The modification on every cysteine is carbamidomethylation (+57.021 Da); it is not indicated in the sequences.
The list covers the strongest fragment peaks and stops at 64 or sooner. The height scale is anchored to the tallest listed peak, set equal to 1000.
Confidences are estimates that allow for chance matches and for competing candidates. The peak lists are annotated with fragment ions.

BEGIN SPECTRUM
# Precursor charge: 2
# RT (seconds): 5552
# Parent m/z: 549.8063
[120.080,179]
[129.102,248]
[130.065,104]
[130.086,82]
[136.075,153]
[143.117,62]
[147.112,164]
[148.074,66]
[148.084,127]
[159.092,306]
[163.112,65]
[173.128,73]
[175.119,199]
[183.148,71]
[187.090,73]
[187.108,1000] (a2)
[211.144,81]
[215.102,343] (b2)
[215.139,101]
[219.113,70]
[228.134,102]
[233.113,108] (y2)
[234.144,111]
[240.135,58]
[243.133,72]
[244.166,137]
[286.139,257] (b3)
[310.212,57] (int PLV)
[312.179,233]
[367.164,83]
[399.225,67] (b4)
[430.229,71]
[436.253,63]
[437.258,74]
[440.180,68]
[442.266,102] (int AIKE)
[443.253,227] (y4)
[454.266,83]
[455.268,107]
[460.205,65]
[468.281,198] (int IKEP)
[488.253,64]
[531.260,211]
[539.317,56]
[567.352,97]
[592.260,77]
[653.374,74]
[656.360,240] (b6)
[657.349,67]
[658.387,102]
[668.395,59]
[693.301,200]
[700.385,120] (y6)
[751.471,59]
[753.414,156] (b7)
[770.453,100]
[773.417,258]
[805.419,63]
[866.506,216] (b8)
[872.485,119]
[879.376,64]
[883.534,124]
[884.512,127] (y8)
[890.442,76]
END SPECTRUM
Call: DVAIKEPLVD
Assignment confidence: 98%
Calculated monoisotopic mass: 1097.5968 Da | Error: +1.1 ppm | Backbone bonds with an ion: 6 of 9 | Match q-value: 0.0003 | From protein: Protein arginine N-methyltransferase 1 (PRMT1, Q99873)

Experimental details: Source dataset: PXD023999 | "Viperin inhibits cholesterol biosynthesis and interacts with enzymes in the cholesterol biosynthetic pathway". Biological source: Homo sapiens. Conditions of this sample: strain: HEK293T; material: cells; genotype: 3x-FLAG-viperin overexpression; treatment: anti-FLAG pull-down; extract: anti-FLAG immunoprecipitation. Digestion enzyme: trypsin. Instrument and fragmentation method: Orbitrap Fusion, HCD.